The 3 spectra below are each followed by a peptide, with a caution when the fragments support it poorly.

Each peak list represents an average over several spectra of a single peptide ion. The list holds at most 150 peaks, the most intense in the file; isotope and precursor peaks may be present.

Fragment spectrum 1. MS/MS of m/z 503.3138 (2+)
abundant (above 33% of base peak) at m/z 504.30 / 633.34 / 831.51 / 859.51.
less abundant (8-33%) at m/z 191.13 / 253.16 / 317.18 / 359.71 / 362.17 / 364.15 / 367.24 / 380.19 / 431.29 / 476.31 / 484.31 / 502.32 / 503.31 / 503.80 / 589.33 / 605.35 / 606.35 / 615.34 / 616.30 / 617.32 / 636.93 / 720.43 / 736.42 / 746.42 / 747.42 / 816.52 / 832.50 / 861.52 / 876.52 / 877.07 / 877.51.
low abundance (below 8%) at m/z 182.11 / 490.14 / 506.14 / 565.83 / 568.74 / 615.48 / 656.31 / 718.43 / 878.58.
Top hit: LRPHELLK
Confidence: confident, 99%
Runners-up: n/a
Annotated peaks: 253.16 b2-NH3+, 317.18 b5++, 359.71 y6-H2O++, 362.17 int HEL-H2O, 364.15 int PHE, 367.24 b3+, 380.19 int HEL, 484.31 y4-H2O+, 503.31 p++, 605.35 a5+, 615.34 b5-H2O+, 616.30 b5-NH3+, 633.34 b5+, 718.43 y6-H2O+, 736.42 y6+, 746.42 b6+, 831.51 a7+, 859.51 b7+

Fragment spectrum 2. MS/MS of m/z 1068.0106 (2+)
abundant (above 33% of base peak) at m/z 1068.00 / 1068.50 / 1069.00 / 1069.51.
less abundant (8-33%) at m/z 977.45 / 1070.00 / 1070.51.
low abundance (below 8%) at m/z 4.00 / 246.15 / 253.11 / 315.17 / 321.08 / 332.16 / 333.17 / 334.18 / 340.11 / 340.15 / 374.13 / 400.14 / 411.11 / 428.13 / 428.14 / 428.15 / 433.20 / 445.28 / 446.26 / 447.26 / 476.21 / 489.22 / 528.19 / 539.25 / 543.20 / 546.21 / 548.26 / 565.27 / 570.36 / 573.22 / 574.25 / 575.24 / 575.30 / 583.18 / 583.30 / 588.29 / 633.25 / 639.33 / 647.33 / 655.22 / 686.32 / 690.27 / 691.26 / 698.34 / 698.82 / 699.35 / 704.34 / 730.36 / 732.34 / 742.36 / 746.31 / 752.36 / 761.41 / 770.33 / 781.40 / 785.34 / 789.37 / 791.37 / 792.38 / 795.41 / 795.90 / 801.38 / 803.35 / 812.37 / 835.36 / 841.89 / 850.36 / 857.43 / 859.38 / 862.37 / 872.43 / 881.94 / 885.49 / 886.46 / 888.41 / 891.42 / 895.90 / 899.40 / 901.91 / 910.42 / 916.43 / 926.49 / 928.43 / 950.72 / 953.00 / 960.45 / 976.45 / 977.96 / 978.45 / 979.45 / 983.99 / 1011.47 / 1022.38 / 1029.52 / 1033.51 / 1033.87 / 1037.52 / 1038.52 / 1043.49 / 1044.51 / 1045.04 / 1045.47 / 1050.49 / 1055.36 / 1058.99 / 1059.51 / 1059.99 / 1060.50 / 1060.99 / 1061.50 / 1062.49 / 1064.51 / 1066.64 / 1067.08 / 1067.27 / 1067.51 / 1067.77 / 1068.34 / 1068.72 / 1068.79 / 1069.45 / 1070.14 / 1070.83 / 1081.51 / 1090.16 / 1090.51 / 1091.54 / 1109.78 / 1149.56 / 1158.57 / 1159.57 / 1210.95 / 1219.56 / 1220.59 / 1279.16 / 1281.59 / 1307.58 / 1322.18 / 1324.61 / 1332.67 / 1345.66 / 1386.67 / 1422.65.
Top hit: NN[Deamidated]GSATSGLLEIWSEELEGK
Confidence: leaning, 65%
Runners-up: N[Deamidated]NGSATSGLLEIWSEELEGK [doubtful, 35%]
The fragments leave the site open.
Annotated peaks under the best match: 315.17 y3-H2O+, 333.17 y3+, 374.13 b4+, 428.14 b5-NH3+, 446.26 y4+, 528.19 b6-H2O+, 546.21 b6+, 575.30 y5+, 633.25 b7+, 686.32 y6-H2O+, 690.27 b8+, 704.34 y6+, 785.34 b9-H2O+, 791.37 y7+, 792.38 y7+ iso1, 795.41 y14++, 795.90 y14++ iso1, 803.35 b9+, 872.43 y16-H2O++, 899.40 b10-NH3+, 916.43 b10+, 960.45 y8-NH3+, 977.45 y8+, 978.45 y8+ iso1, 979.45 y8+ iso2, 1045.47 b11+, 1058.99 p-H2O++, 1059.51 p-NH3++, 1068.00 p++, 1068.50 p++ iso1, 1069.00 p++ iso2, 1069.51 p++ iso3, 1090.51 y9+, 1158.57 b12+, 1159.57 b12+ iso1, 1219.56 y10+, 1332.67 y11+

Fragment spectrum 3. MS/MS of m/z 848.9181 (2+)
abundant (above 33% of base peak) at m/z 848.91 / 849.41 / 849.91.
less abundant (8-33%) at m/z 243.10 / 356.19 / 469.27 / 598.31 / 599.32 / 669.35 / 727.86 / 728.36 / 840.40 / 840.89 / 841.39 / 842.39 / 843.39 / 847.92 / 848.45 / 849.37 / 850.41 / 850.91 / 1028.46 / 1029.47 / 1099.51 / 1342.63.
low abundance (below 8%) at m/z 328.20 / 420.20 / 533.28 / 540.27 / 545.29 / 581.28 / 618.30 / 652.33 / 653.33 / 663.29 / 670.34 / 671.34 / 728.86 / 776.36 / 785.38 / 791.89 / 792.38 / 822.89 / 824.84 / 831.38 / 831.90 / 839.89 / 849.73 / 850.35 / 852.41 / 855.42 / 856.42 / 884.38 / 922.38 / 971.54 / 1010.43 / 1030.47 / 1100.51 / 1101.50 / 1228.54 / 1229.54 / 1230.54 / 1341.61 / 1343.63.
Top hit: NQILEAWGDHLSGEK
Confidence: confident, 99%
Runners-up: n/a
Annotated peaks: 243.10 b2+, 328.20 a3+, 356.19 b3+, 420.20 y4+, 469.27 b4+, 533.28 y5+, 581.28 b5-NH3+, 598.31 b5+, 599.32 b5+ iso1, 652.33 b6-NH3+, 653.33 b6-NH3+ iso1, 669.35 b6+, 670.34 b6+ iso1, 671.34 b6+ iso2, 727.86 y13++, 728.36 y13++ iso1, 728.86 y13++ iso2, 785.38 y7+, 791.89 y14++, 792.38 y14++ iso1, 839.89 p-H2O++, 840.40 p-NH3++, 840.89 p-NH3++ iso1, 841.39 p-NH3++ iso2, 842.39 y8+, 843.39 y8+ iso1, 848.91 p++, 849.41 p++ iso1, 849.91 p++ iso2, 850.41 p++ iso3, 855.42 b7+, 1010.43 b9-NH3+, 1028.46 y9+, 1029.47 y9+ iso1, 1030.47 y9+ iso2, 1099.51 y10+, 1100.51 y10+ iso1, 1101.50 y10+ iso2, 1228.54 y11+, 1229.54 y11+ iso1, 1341.61 y12+

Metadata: Material from Zea mays was analysed. Fragmentation: CID.